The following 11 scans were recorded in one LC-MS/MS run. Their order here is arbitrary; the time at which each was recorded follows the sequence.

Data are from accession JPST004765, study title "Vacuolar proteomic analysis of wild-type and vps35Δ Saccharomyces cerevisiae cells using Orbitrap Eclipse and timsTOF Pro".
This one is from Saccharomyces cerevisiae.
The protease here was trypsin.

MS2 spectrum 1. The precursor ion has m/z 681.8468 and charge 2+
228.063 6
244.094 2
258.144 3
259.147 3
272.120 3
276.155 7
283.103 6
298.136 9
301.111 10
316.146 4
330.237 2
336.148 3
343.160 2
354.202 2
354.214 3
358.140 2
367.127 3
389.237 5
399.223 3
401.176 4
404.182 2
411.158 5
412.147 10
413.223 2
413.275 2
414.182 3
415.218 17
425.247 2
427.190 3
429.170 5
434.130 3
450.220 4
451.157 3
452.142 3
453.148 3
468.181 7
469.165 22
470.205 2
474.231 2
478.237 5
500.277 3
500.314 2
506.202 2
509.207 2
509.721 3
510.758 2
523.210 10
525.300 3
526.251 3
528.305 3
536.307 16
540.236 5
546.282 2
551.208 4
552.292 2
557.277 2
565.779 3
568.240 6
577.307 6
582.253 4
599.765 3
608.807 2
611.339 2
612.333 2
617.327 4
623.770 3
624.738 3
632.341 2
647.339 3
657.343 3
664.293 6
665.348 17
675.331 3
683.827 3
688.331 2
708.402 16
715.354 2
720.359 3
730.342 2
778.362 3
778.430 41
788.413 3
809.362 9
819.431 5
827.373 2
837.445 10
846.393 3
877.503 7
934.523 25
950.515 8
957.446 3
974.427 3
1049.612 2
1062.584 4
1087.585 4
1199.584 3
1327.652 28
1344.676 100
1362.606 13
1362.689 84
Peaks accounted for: 1362.689 [parent+] | 778.430 [y6+] | 934.523 [y8+] | 469.165 [b5-NH3+] | 665.348 [y5+] | 536.307 [y4+] | 301.111 [b3+] | 412.147 [b4-NH3+] | 877.503 [y7+] | 276.155 [y2+] | 468.181 [b5-H2O+] | 568.240 [b6-NH3+] | 283.103 [b3-H2O+] | 389.237 [y3+] | 429.170 [b4+] | 411.158 [b4-H2O+] | 401.176 [a4+] | 1062.584 [y9+] | 399.223 [internal-GVIE] | 647.339 [y5-H2O+] | 258.144 [y2-H2O+] | 608.807 [y11-H2O++] | 827.373 [b8+] | 244.094 [b2+]
Best match: QDGQGVIEFLEK (high, 99%)
RT (min): 19.5

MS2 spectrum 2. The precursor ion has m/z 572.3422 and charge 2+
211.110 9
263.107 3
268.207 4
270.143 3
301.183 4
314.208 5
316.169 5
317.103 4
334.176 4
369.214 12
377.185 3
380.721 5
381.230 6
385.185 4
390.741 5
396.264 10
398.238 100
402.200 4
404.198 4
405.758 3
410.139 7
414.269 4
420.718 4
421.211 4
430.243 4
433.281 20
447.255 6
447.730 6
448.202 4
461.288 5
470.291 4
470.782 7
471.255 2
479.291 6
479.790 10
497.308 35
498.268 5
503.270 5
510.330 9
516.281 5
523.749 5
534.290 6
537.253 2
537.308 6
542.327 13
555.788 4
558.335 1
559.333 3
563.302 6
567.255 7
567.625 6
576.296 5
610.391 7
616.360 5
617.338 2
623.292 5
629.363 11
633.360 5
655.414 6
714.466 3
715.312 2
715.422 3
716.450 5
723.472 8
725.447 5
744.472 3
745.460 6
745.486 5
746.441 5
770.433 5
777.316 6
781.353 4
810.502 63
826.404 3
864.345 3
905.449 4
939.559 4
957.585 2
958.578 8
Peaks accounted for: 398.238 [y4+] | 810.502 [y8+] | 497.308 [y5+] | 629.363 [b6-H2O+] | 723.472 [y7+] | 470.782 [y9-NH3++] | 610.391 [y6+] | 479.291 [y9++] | 534.290 [b5+] | 746.441 [b7+] | 316.169 [b3-H2O+] | 314.208 [internal-SLI] | 516.281 [b5-H2O+] | 421.211 [b4+] | 334.176 [b3+] | 301.183 [y3+] | 470.291 [y9-H2O++] | 939.559 [y9-H2O+] | 405.758 [y8++] | 957.585 [y9+]
Best match: SVFSLIVPPGK (high, 99%)
RT (min): 21.7

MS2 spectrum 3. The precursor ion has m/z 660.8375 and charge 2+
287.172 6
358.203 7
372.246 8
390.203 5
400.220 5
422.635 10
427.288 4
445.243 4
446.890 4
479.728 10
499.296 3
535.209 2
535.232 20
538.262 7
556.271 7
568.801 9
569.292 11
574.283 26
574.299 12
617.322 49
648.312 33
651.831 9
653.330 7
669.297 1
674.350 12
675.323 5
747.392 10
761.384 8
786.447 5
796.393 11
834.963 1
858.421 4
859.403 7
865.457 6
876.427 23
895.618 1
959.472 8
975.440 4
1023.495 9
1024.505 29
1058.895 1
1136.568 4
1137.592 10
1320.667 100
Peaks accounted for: 1320.667 [parent+] | 617.322 [y11++] | 648.312 [y6+] | 574.283 [b5+] | 876.427 [y8+] | 535.232 [y5+] | 747.392 [y7+] | 1023.495 [y9+] | 651.831 [parent-H2O++] | 568.801 [y10++] | 556.271 [b5-H2O+] | 859.403 [y8-NH3+] | 390.203 [internal-IFE] | 786.447 [b7+] | 445.243 [b4+] | 858.421 [y8-H2O+] | 1136.568 [y10+]
Best match: SPIFEVLSDDAK (high, 99%)
RT (min): 20.0

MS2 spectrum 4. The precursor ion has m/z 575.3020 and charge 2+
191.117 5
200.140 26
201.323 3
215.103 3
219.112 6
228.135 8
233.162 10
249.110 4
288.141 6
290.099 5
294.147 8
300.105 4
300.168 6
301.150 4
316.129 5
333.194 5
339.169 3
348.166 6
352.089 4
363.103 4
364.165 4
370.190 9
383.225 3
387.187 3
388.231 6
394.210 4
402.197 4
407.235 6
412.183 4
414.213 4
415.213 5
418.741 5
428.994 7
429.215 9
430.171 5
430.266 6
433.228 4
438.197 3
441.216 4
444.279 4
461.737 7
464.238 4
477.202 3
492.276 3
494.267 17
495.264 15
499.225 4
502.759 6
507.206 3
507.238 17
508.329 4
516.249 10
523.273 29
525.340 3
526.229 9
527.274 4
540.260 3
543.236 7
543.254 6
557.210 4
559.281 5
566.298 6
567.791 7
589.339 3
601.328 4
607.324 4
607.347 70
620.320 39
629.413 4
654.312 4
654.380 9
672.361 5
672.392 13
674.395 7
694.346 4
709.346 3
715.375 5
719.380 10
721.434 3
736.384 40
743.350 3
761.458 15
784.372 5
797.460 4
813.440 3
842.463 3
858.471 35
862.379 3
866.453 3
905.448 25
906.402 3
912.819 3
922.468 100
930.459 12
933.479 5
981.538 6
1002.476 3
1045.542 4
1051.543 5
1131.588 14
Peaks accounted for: 922.468 [y7+] | 607.347 [y5+] | 736.384 [y6+] | 858.471 [y7-CH4SO+] | 200.140 [a2+] | 905.448 [y7-NH3+] | 494.267 [y4+] | 672.392 [y6-CH4SO+] | 526.229 [b4-NH3+] | 429.215 [internal-IWE] | 228.135 [b2+] | 294.147 [y2+] | 461.737 [y7++] | 430.266 [y4-CH4SO+] | 566.298 [parent-H2O++] | 407.235 [y3+] | 543.254 [b4+] | 414.213 [b3+] | 589.339 [y5-H2O+]
Best match: NIWELSLM[+15.9949]K (high, 99%)
RT (min): 19.7

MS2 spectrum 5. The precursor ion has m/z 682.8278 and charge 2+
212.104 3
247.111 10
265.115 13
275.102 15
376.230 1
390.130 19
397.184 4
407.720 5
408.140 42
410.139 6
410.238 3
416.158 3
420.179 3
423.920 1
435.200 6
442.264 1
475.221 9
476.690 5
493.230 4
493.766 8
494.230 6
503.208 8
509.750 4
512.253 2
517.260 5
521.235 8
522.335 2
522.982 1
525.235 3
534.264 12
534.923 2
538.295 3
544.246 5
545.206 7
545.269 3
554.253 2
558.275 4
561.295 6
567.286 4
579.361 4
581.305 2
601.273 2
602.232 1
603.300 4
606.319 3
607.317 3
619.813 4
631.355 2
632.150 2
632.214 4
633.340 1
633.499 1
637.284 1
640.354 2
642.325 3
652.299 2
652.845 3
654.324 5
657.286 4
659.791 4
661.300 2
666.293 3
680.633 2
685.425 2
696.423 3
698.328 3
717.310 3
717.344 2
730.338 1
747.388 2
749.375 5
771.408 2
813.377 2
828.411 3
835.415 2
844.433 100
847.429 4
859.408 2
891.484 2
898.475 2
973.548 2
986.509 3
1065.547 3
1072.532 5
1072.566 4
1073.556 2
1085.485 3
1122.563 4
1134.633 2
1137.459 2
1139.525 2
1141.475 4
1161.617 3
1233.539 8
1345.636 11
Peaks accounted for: 844.433 [y7+] | 408.140 [b3+] | 390.130 [b3-H2O+] | 275.102 [b2-H2O+] | 265.115 [a2+] | 534.264 [y4+] | 503.208 [b4-H2O+] | 521.235 [b4+] | 435.200 [y3+] | 1072.532 [y9+] | 493.230 [a4+] | 410.238 [internal-PNVV] | 538.295 [internal-PNVVQ] | 698.328 [internal-PNVVQC[+57.0215]] | 212.104 [internal-PN] | 813.377 [b7-H2O+] | 747.388 [y6+] | 633.340 [y5+]
Best match: EYDIPNVVQC[+57.0215]K (high, 99%)
RT (min): 15.4

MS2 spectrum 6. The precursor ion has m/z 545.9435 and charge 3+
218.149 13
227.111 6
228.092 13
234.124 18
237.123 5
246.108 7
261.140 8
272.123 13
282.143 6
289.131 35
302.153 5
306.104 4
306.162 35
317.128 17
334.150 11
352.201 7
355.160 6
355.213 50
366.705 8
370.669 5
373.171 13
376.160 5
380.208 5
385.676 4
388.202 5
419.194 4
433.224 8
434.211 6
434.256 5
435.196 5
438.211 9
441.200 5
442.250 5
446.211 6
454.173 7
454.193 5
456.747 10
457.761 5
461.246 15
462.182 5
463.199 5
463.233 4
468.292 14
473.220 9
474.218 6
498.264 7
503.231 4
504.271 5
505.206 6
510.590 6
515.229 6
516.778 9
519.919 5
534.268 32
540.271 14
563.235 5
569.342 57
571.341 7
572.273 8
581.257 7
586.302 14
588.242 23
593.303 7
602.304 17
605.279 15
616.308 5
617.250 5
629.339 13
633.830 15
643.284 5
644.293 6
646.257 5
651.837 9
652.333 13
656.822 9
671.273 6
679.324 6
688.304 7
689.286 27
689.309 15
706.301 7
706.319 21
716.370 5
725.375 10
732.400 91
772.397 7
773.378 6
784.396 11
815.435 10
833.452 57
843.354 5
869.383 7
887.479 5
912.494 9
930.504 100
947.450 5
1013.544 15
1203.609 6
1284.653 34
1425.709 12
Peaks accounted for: 930.504 [y8+] | 732.400 [y6+] | 833.452 [y7+] | 569.342 [y5+] | 355.213 [y3+] | 306.162 [a2+] | 1284.653 [y12-H2O+] | 706.319 [b6+] | 602.304 [y11++] | 1013.544 [y9-H2O+] | 605.279 [b5+] | 468.292 [y4+] | 540.271 [parent-NH3+++] | 272.123 [internal-VGD] | 652.333 [y12++ 13C] | 218.149 [y2+] | 373.171 [internal-VGDT] | 725.375 [y13++] | 456.747 [y8-H2O++] | 815.435 [y7-H2O+] | 651.837 [y12++] | 912.494 [y8-H2O+] | 366.705 [y6++] | 433.224 [b3+] | 688.304 [b6-H2O+] | 352.201 [internal-TIH] | 593.303 [y11-H2O++] | 1203.609 [y11+] | 716.370 [y13-H2O++] | 419.194 [internal-FVGD]
Best match: WFVGDTPTYTIHAK (high, 99%)
RT (min): 16.9

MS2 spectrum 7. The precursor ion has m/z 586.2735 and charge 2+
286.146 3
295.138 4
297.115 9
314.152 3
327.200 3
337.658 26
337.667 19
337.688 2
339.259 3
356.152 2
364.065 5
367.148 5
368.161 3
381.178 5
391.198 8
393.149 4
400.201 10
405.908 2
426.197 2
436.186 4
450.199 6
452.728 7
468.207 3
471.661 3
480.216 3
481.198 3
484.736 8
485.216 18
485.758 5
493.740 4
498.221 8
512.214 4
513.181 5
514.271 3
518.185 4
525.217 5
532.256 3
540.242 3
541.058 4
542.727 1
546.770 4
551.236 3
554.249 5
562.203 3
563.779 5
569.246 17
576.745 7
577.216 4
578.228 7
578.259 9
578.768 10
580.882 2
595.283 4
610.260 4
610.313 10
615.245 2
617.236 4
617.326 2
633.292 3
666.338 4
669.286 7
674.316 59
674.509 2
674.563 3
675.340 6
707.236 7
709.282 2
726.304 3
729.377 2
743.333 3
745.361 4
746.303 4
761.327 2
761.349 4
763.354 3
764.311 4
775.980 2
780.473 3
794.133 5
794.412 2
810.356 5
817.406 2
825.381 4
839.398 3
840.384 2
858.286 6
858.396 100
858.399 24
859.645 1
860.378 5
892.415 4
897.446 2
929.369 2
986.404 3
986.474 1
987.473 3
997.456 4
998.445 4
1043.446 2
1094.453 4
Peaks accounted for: 674.316 [y6+] | 337.658 [y6++] | 858.399 [y8+] | 485.216 [y9-NH3++] | 578.259 [b6-NH3+] | 297.115 [b3-NH3+] | 498.221 [b5+] | 391.198 [y3+] | 484.736 [y9-H2O++] | 381.178 [y7++] | 493.740 [y9++] | 761.349 [y7+] | 595.283 [b6+] | 764.311 [b8-NH3+] | 286.146 [a3+] | 481.198 [b5-NH3+] | 327.200 [y3-CH4SO+] | 480.216 [b5-H2O+] | 743.333 [y7-H2O+] | 314.152 [b3+] | 468.207 [internal-PSPGE] | 840.384 [y8-H2O+] | 615.245 [internal-PSPGEM[+15.9949]] | 986.474 [y9+]
Best match: ANQPSPGEM[+15.9949]PK (high, 99%)
RT (min): 6.5

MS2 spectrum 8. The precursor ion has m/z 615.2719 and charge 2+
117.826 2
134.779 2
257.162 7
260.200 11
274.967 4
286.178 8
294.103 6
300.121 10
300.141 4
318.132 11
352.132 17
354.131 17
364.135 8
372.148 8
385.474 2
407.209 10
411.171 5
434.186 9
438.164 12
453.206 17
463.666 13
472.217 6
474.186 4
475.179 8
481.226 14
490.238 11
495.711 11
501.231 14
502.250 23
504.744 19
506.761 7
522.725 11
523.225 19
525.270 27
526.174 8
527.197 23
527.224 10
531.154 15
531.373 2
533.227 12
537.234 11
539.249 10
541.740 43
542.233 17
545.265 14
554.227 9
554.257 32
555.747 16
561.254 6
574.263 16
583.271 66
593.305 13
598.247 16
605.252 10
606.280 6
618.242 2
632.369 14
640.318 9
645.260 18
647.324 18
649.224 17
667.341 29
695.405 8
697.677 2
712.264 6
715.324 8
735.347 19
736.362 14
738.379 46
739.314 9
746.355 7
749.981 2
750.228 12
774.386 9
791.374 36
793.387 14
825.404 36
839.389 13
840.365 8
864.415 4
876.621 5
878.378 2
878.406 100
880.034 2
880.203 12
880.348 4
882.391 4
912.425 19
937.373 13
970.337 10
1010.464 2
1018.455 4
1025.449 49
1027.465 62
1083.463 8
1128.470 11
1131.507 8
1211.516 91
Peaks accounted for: 878.406 [y8+] | 583.271 [parent-CH4SO++] | 1025.449 [y9+] | 541.740 [y10++] | 791.374 [y7+] | 647.324 [y5+] | 352.132 [b3+] | 533.227 [y10-NH3++] | 260.200 [y2+] | 970.337 [b9+] | 712.264 [b7+]
Best match: FGM[+15.9949]SGSEEELK (high, 99%)
RT (min): 9.7

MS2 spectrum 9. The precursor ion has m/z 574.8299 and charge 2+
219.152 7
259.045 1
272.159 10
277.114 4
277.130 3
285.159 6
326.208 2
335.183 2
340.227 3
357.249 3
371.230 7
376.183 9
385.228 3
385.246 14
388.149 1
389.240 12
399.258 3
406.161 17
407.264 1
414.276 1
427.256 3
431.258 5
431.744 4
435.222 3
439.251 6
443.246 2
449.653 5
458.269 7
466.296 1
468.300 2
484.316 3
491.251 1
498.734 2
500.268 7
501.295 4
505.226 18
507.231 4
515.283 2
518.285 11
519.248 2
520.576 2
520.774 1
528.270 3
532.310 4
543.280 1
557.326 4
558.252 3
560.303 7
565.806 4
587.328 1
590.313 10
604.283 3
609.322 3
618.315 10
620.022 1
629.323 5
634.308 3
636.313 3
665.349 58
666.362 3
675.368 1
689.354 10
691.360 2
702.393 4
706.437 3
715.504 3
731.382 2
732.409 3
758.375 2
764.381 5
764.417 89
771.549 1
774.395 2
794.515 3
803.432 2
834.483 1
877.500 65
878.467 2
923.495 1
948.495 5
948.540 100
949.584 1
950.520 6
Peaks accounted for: 948.540 [y8+] | 764.417 [y6+] | 877.500 [y7+] | 665.349 [y5+] | 505.226 [internal-VFEE] | 406.161 [internal-FEE] | 385.246 [b4+] | 389.240 [y3+] | 518.285 [y4+] | 272.159 [b3+] | 371.230 [y3-H2O+] | 500.268 [y4-H2O+] | 439.251 [y7++] | 357.249 [a4+] | 484.316 [b5+] | 519.248 [internal-FEEI] | 466.296 [b5-H2O+] | 388.149 [internal-FEE-H2O]
Best match: SIAIVFEEIK (high, 99%)
RT (min): 21.4

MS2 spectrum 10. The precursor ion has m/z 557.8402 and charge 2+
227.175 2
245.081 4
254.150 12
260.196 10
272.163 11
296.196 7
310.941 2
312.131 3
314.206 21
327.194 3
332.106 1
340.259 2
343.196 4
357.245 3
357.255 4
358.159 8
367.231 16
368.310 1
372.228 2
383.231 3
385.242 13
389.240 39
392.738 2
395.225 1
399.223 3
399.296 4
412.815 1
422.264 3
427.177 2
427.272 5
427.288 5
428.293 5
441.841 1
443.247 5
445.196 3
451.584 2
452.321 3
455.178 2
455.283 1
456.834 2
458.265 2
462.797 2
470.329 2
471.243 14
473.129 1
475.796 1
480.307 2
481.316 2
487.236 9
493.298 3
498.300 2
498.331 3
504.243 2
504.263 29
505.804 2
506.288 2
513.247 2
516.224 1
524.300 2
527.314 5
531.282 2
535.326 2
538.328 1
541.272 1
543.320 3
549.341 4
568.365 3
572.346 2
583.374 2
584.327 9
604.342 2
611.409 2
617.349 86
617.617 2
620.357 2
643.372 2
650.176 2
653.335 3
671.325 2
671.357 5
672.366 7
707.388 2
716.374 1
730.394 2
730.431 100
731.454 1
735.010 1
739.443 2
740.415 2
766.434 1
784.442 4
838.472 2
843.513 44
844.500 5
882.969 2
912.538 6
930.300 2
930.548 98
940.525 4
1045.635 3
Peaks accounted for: 730.431 [y6+] | 930.548 [y8+] | 617.349 [y5+] | 843.513 [y7+] | 389.240 [y3+] | 504.263 [y4+] | 314.206 [internal-LSL] | 367.231 [b4-H2O+] | 471.243 [internal-IIDE] | 385.242 [b4+] | 254.150 [b3-H2O+] | 272.163 [b3+] | 260.196 [y2+] | 487.236 [y4-NH3+] | 358.159 [internal-IDE] | 296.196 [internal-LSL-H2O] | 912.538 [y8-H2O+] | 427.288 [internal-LSLI] | 422.264 [y7++] | 498.331 [b5+] | 340.259 [internal-LII] | 611.409 [b6+] | 227.175 [internal-LI] | 470.329 [a5+] | 455.283 [internal-LIID]
Best match: ALSLIIDELK (high, 99%)
RT (min): 22.2

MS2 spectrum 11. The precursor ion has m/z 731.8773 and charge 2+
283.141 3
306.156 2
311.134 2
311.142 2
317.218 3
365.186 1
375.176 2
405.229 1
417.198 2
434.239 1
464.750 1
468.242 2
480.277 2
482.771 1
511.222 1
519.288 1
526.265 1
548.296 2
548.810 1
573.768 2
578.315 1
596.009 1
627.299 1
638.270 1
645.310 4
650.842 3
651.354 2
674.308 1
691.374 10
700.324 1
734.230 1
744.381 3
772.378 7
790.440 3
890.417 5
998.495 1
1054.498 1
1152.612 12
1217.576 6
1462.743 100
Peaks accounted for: 1462.743 [parent+] | 1152.612 [y11+] | 691.374 [y6+] | 772.378 [b7+] | 1217.576 [b11+] | 790.440 [y7+] | 317.218 [y3+] | 283.141 [a2+] | 744.381 [a7+] | 573.768 [b10++] | 306.156 [internal-PAH] | 480.277 [y4+] | 548.296 [y10++] | 311.142 [b2+]
Best match: YFGPAHVPNYAVK (high, 99%)
RT (min): 14.0